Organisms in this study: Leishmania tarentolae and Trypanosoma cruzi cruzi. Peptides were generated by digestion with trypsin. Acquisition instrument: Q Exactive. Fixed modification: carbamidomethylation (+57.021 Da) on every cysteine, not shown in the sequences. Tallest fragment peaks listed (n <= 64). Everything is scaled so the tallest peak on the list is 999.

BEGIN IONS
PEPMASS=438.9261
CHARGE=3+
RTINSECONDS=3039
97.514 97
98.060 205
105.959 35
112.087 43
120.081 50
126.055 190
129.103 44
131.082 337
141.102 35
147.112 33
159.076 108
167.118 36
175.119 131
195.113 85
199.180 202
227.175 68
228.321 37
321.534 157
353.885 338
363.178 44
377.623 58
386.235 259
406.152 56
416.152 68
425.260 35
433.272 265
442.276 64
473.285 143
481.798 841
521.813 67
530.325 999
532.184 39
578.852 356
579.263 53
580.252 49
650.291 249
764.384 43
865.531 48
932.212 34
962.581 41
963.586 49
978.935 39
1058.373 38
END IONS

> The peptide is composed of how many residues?
13 residues in total.

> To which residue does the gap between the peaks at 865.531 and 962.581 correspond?
The peaks are 97.050 apart, matching proline (P) with residue mass 97.053.

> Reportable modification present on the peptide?
No, none.

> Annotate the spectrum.
175.119 → y(1)
442.276 → y(4)
865.531 → y(8)
433.272 → y(8)^2
962.581 → y(9)
481.798 → y(9)^2
530.325 → y(10)^2
353.885 → y(10)^3
578.852 → y(11)^2
386.235 → y(11)^3
159.076 → b(2)
473.285 → y(9)-NH3^2
521.813 → y(10)-NH3^2
131.082 → a(2)
167.118 → int(PP-CO)
195.113 → int(PP)
112.087 → immonium R-NH3
963.586 → y(9) M+1

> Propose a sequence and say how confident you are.
1. SAPPPPGLRPVAR (0.99)